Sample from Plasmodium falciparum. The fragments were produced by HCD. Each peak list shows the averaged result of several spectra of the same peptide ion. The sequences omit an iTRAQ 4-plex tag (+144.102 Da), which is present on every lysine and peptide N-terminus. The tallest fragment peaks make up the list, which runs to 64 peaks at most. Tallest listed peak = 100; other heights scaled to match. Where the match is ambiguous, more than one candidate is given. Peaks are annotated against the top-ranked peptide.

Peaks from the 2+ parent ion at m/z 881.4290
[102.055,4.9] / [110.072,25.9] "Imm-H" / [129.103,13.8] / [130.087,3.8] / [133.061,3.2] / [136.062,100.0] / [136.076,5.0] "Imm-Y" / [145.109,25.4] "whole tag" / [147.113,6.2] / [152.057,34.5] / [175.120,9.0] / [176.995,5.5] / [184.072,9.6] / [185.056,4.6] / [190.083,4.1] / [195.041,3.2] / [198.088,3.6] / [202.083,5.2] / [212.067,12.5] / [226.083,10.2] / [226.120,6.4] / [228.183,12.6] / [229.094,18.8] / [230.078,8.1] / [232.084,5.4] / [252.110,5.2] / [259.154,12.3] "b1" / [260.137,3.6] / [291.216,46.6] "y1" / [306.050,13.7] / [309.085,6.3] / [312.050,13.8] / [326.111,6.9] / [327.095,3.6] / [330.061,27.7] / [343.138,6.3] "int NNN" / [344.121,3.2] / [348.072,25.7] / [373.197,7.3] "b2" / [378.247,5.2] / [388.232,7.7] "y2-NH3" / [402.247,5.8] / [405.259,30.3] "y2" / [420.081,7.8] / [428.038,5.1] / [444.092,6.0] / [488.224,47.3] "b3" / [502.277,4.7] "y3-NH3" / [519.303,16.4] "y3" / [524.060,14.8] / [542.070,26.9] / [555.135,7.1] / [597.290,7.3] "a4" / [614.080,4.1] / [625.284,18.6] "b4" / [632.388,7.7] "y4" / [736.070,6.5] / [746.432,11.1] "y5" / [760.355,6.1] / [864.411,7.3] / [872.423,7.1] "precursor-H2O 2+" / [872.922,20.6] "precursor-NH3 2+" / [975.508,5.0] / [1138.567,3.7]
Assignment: NNDHYNNNLNNK
Assignment confidence: 99%
Formula: C67[13C]6H112N24[15N]2O25; Calculated monoisotopic mass: 1760.8434 Da